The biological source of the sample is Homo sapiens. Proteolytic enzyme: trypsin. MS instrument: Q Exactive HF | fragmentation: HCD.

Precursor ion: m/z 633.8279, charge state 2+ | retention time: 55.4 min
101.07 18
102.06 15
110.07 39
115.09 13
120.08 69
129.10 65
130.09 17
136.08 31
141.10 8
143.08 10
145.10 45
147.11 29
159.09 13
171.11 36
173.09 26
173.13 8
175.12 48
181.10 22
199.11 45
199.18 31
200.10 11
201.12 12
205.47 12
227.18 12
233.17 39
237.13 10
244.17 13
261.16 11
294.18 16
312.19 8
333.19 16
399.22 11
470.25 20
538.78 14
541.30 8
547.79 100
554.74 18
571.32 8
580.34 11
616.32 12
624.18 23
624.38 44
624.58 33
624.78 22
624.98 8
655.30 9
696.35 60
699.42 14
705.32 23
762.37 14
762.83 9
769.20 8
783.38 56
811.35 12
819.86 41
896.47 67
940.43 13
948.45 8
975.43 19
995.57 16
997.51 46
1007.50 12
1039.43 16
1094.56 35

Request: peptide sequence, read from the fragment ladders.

Neutral precursor mass: 1265.641 Da, from m/z 633.8279 at charge 2+.

Stepping through the y ions from the C-terminus, beginning from water plus a proton (19.018):
y1 147.11: +128.09 = K
y2 333.19: +186.08 = W
y3 470.25: +137.06 = H
y5 696.35: +226.10 = possibly E + P (order not shown)
y6 783.38: +87.03 = S
y7 896.47: +113.09 = L/I
y8 997.51: +101.04 = T
y9 1094.56: +97.05 = P
Difference between MH+ and the last y ion: 172.09 = possibly A + T (order not shown)

These steps get as far as (172.09 Da)PTLS(226.10 Da)HWK, leaving the gaps open. L stands for leucine or isoleucine, which have the same mass.

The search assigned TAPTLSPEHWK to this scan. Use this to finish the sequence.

172.09: TA, 172.085 by calculation
226.10: PE, 226.095 by calculation
Its calculated mass is 1265.640 Da, and the precursor gives 1265.641.

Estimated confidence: confident, 99%
Assignments: {"102.06": "immonium E", "110.07": "immonium H", "129.10": "y1-H2O", "130.09": "y1-NH3", "145.10": "a2", "147.11": "y1", "159.09": "immonium W", "173.09": "b2", "294.18": "int PTL-H2O", "312.19": "int PTL", "333.19": "y2", "399.22": "int PTLS", "470.25": "y3", "538.78": "y9-H2O²⁺", "547.79": "y9²⁺", "696.35": "y5", "783.38": "y6", "896.47": "y7", "997.51": "y8", "1094.56": "y9"}